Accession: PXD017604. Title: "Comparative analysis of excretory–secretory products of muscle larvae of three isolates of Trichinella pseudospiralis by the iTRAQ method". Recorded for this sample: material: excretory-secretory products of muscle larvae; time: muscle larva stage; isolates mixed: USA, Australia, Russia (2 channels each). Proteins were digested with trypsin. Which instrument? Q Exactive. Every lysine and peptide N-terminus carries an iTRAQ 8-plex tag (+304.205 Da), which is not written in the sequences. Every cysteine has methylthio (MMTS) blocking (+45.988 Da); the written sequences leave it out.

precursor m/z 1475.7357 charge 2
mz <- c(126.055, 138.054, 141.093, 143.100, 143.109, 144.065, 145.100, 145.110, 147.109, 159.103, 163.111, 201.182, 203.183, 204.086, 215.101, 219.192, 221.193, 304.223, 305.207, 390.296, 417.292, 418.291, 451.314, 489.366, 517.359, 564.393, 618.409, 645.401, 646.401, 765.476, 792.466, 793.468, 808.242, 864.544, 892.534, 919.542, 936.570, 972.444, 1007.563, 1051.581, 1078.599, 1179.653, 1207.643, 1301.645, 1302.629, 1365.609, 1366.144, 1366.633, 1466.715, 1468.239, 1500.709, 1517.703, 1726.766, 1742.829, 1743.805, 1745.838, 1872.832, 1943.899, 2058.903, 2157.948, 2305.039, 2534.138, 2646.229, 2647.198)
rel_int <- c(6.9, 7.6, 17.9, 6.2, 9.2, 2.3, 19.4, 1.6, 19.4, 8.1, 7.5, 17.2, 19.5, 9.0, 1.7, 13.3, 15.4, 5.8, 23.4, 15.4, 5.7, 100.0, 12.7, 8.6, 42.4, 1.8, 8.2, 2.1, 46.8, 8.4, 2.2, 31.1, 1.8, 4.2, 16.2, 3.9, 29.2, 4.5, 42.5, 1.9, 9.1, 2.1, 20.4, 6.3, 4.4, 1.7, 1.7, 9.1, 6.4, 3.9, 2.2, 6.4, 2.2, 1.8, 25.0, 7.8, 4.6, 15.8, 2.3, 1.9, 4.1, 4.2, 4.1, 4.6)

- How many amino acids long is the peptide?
  Its length is 20 residues.

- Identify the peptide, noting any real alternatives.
  LVEFVDAEPESETCDRESLK
Confidence in the match: secure, 99%
Close rivals: n/a

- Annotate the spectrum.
  215.10 is int(VD), 305.21 is whole tag, 390.30 is a1, 418.29 is b1, 451.31 is y1, 489.37 is a2, 517.36 is b2, 564.39 is y2, 618.41 is a3, 646.40 is b3, 765.48 is a4, 793.47 is b4, 864.54 is a5, 892.53 is b5, 919.54 is y5-NH3, 936.57 is y5, 972.44 is y14 2+, 1007.56 is b6, 1078.60 is b7, 1207.64 is b8, 1301.65 is y8, 1466.72 is prec-H2O 2+, 1517.70 is y10, 1726.77 is y12-NH3, 1743.81 is y12, 1872.83 is y13, 2058.90 is y15, 2305.04 is y17

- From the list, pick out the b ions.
  b1, b2, b3, b4, b5, b6, b7 and b8.

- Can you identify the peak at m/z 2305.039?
  What appears at m/z 2305.039 is y17, namely the last 17 residues (FVDAEPESETCDRESLK), charge 1+.

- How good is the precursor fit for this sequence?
  From the calculated m/z, 1475.7353, an error of +0.3 ppm follows.